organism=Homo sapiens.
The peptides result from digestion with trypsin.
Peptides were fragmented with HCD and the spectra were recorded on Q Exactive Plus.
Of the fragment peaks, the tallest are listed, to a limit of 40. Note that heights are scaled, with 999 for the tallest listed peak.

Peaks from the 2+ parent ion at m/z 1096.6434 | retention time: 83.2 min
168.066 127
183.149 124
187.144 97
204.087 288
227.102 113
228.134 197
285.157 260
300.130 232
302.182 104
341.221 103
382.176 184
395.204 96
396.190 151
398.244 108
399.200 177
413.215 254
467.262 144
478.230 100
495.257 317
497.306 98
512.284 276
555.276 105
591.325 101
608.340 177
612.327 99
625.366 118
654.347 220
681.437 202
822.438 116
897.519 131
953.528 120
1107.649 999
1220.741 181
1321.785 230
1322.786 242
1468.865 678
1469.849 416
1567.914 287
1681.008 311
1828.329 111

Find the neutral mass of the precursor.
2191.272 Da, calculated as (m/z − 1.00728) × 2.

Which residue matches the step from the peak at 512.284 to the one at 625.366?
For a gap of 113.082, the match is leucine or isoleucine (L/I), with residue mass 113.084.

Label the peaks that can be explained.
y6	681.437
y8	897.519
y10	1107.649
y11	1220.741
y12	1321.785
y13	1468.865
y14	1567.914
y15	1681.008
b2	228.134
b3	285.157
b4	413.215
b5	512.284
b6	625.366
b4-H2O	395.204
b4-NH3	396.190
b5-NH3	495.257
b6-NH3	608.340
internal NGQ	300.130
internal QVL	341.221
internal NGQV	399.200
internal PLTDQ	555.276
internal PLTDQV	654.347
y12 isotope	1322.786

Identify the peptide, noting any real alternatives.
- LNGQVLVFTLPLTDQVSVIK[Label:13C(6)15N(2)], 0.98

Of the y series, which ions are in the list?
y6, y8, y10, y11, y12, y13, y14 and y15.

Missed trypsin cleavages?
None were missed.